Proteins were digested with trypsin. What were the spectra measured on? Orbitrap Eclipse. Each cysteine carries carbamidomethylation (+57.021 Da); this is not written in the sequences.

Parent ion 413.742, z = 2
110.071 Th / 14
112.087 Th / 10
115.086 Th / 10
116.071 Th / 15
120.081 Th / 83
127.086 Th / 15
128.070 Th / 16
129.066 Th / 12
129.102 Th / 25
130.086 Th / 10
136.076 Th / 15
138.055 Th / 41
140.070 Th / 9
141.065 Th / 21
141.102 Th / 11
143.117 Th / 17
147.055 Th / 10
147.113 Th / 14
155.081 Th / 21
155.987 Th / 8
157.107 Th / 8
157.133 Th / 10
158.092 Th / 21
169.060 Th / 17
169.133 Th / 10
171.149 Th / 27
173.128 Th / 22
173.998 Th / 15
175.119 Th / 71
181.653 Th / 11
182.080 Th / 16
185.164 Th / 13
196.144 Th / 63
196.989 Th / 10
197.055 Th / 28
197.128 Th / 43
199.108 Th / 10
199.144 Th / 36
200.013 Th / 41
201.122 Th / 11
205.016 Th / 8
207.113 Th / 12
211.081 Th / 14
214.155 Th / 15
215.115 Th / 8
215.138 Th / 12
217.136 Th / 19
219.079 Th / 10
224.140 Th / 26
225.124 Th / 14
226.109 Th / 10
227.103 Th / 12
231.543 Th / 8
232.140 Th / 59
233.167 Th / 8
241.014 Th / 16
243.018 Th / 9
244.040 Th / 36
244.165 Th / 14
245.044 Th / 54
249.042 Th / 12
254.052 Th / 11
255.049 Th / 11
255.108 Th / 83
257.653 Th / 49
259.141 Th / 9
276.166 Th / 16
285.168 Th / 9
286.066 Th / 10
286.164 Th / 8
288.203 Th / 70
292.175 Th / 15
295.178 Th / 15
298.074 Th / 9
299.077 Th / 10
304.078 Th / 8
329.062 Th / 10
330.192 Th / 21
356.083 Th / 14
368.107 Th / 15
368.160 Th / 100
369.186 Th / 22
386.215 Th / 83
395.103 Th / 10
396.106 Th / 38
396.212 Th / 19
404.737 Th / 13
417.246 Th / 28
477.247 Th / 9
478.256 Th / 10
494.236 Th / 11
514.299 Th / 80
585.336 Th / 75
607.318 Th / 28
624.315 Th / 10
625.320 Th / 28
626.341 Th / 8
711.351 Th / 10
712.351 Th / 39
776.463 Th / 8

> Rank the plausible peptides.
1) QLAPEIR (very strong, 99%)

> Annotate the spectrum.
  112.09 immonium R-NH3
  157.11 y1-H2O
  158.09 y1-NH3
  175.12 y1
  214.16 a2
  224.14 b2-H2O
  225.12 b2-NH3
  257.65 y4++
  288.20 y2
  295.18 b3-H2O
  404.74 p-H2O++
  417.25 y3
  514.30 y4
  585.34 y5

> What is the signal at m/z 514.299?
m/z 514.299 is identified as y4, representing the last 4 residues (PEIR), charge 1+.

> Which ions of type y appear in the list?
y1, y2, y3, y4 and y5.